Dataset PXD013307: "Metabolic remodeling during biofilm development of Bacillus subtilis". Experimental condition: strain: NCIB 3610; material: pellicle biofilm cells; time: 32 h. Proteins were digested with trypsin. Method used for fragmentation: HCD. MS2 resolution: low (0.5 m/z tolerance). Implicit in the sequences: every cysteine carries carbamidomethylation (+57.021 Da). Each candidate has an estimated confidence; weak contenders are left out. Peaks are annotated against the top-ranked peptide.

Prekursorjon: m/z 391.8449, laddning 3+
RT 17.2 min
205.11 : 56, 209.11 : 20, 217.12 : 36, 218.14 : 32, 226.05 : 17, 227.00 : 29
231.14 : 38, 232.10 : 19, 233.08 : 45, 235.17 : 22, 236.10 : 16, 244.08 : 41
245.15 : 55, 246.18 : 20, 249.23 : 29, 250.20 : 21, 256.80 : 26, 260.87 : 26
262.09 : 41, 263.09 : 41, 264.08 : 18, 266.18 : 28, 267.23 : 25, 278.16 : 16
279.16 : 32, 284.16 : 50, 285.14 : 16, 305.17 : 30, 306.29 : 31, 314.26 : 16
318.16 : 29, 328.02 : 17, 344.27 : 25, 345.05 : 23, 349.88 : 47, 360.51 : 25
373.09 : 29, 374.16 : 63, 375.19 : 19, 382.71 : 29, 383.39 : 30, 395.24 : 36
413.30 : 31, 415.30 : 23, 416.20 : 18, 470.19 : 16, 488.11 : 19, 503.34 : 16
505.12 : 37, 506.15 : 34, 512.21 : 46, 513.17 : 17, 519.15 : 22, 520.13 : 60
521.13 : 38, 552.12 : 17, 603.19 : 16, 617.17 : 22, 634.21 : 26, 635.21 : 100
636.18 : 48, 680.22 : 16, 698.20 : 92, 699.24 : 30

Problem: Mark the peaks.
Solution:
m/z 226.05: b2-H2O+
m/z 244.08: b2+
m/z 266.18: y2-H2O+
m/z 284.16: y2+
m/z 349.88: y6++
m/z 413.30: y3+
m/z 415.30: y7++
m/z 512.21: y4+
m/z 513.17: y4+ M+1
m/z 698.20: y6+
m/z 699.24: y6+ M+1

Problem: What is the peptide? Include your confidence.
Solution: DQTMGEVEHK, firm, 99%

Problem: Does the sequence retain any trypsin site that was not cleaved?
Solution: No missed sites.

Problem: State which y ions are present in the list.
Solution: y2, y3, y4, y6 and y7.